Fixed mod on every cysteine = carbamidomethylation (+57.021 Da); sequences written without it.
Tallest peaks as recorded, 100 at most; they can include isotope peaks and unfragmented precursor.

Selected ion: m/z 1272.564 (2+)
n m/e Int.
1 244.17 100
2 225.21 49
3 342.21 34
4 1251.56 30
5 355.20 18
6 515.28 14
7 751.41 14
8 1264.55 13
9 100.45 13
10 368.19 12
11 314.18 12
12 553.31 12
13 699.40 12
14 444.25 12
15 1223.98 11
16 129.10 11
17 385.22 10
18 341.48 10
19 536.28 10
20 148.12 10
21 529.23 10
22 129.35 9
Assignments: 129.10 (y_1-H2O); 244.17 (y_2); 314.18 (b_3); 355.20 (y_3-H2O); 368.19 (b_4-NH3); 385.22 (b_4); 444.25 (y_4); 515.28 (y_5); 536.28 (b_6-NH3); 553.31 (b_6); 699.40 (y_7)
Best match: [+43.0058]-KAAAPAPEEEM[+15.9949]DECEQALAAEPK (outside chance, 35%) / none of these (favoured, 65%)
Observed mass: 2543.113 Da

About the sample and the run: The sample is from Mus musculus. Recorded for this sample: strain: NIH3T3; material: cell lysate; extract: biotinylated 20(S)-hydroxycholesterol probe pulldown. Digestion: trypsin. Fragmentation was done with HCD.